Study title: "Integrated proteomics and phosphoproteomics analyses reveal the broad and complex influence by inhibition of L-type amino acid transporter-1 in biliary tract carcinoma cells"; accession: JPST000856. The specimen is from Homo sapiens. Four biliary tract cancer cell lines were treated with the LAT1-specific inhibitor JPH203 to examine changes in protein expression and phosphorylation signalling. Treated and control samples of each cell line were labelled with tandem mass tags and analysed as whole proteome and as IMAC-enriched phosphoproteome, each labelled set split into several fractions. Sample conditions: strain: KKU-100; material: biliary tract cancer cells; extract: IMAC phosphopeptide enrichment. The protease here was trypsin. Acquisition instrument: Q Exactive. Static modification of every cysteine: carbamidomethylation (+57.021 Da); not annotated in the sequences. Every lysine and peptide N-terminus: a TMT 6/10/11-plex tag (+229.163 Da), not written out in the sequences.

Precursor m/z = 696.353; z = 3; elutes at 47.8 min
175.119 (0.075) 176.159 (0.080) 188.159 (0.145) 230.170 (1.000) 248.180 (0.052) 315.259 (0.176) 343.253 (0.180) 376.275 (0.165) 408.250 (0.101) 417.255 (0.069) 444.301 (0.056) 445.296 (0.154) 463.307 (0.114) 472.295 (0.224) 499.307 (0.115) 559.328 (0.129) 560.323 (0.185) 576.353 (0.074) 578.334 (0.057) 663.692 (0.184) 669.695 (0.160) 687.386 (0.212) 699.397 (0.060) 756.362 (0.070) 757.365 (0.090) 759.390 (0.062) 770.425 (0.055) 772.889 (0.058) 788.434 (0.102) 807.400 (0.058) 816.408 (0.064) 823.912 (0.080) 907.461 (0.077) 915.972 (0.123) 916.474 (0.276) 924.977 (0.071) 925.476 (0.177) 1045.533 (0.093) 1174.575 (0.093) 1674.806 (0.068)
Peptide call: IESQTQEEVRDS(+79.97)K (prob. 99%)
Bonds covered: 9 of 12 | Protein: Secretogranin-2 (SCG2, P13521) | Residues: 257-269 | Observed mass: 2086.037 Da | Order taken from the database: Q6-E7, V9-D11
Annotation: {"230.170": "whole tag", "472.295": "b2", "687.386": "b4", "560.323": "y3-H3PO4", "663.692": "precursor-H3PO4+++", "343.253": "b1", "315.259": "a1", "376.275": "y1", "445.296": "y2-H3PO4", "559.328": "b3", "788.434": "b5", "408.250": "y5-H3PO4++", "1045.533": "b7", "1174.575": "b8", "823.912": "y12-H3PO4++", "759.390": "y11-H3PO4++", "807.400": "b12-H3PO4++", "772.889": "b11++", "444.301": "a2", "770.425": "b5-H2O"}